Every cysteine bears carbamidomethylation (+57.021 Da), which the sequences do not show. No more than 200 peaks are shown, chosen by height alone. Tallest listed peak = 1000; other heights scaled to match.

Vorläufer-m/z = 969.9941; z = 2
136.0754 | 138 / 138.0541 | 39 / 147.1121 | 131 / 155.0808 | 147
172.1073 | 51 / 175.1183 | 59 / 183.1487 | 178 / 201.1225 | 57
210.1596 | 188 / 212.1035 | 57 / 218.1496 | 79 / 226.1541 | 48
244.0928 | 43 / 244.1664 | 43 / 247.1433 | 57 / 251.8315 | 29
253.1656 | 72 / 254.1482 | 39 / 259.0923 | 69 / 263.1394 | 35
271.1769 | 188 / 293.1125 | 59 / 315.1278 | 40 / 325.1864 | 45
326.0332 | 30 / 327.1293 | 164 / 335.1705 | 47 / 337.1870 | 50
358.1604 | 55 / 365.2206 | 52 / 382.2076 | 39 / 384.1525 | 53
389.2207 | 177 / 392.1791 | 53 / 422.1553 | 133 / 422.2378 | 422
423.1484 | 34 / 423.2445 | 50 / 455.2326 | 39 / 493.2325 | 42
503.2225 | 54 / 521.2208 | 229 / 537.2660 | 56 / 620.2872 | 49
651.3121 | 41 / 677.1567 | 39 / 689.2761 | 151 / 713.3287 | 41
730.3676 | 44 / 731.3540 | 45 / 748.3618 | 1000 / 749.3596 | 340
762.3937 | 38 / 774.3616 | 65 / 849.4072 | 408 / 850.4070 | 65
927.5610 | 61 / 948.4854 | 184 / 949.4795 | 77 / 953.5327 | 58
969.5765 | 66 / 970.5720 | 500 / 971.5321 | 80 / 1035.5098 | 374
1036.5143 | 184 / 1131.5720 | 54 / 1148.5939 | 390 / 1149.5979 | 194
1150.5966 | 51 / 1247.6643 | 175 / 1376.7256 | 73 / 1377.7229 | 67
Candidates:
#1 [Carbamyl]-KVYEEVLSVTPNDGFAK (99%)
Formula: C87H135N21O29
Bonds covered: 15 of 16
Protein: Aspartyl/asparaginyl beta-hydroxylase (ASPH, Q12797)
Position in protein: 475-491
Species: Homo sapiens
Explained peaks: 136.0754 imm(Y); 147.1121 y1; 172.1073 b1; 201.1225 y2-NH3; 212.1035 int. PN; 218.1496 y2; 253.1656 b2-H2O; 254.1482 b2-NH3; 259.0923 int. EE; 263.1394 int. VY; 271.1769 b2; 293.1125 int. YE; 327.1293 int. PND; 358.1604 int. EEV; 365.2206 y3; 384.1525 int. PNDG; 392.1791 int. VYE; 422.1553 int. YEE; 422.2378 y4; 423.2445 y4 isotope; 521.2208 int. VYEE; 537.2660 y5; 651.3121 y6; 748.3618 y7; 749.3596 y7 isotope; 774.3616 b6-NH3; 849.4072 y8; 850.4070 y8 isotope; 948.4854 y9; 1035.5098 y10; 1036.5143 y10 isotope; 1131.5720 y11-NH3; 1148.5939 y11; 1149.5979 y11 isotope; 1150.5966 y11 2nd isotope; 1247.6643 y12; 1376.7256 y13; 1377.7229 y13 isotope

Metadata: Derived from Homo sapiens. Conditions of this sample: material: lung tissue; clinical group: lung squamous cell carcinoma tumor; method: label-free LC-MS/MS, Q Exactive, basic reversed-phase fractionation; fraction: bRPLC fraction 06. Protease for the digest: trypsin. Fragmentation mode: HCD.